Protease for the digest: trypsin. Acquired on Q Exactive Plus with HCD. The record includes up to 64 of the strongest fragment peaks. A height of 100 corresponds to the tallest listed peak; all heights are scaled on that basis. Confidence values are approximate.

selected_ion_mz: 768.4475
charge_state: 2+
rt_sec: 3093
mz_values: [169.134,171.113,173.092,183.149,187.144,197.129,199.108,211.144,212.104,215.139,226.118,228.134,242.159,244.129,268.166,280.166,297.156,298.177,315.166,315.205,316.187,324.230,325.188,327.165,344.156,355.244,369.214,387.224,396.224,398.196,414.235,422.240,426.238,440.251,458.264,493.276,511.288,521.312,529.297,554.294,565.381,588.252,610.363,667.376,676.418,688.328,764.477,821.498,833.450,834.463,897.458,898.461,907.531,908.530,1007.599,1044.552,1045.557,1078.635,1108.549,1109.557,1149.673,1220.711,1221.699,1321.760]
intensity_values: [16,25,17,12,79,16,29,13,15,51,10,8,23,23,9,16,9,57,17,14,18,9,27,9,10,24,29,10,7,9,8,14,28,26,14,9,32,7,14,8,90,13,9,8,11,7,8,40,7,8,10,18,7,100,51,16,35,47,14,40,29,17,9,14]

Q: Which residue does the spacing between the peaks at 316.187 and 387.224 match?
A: The two peaks differ by 71.037; this matches alanine (A), residue mass 71.037.

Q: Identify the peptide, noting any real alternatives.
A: TLTAAAVSGAQPILSK(+8) [0.99]

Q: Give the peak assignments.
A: 171.113 (int AV), 173.092 (int TA), 183.149 (int PI-CO), 187.144 (a2), 197.129 (b2-H2O), 211.144 (int PI), 215.139 (b2), 226.118 (int QP), 242.159 (y2), 244.129 (int TAA), 297.156 (int AQP), 298.177 (b3-H2O), 315.166 (int TAAA), 316.187 (b3), 324.230 (int PIL), 344.156 (int SGAQ), 355.244 (y3), 369.214 (b4-H2O), 387.224 (b4), 440.251 (b5-H2O), 458.264 (b5), 511.288 (b6-H2O), 529.297 (b6), 565.381 (y5), 676.418 (y6-NH3), 764.477 (y7), 821.498 (y8), 908.530 (y9), 1007.599 (y10), 1078.635 (y11), 1149.673 (y12), 1220.711 (y13), 1321.760 (y14)

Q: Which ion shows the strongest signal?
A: At m/z 908.530 the ion is y9, which denotes the last 9 residues (SGAQPILSK), charge 1+.

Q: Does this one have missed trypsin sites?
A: Missed sites: 0.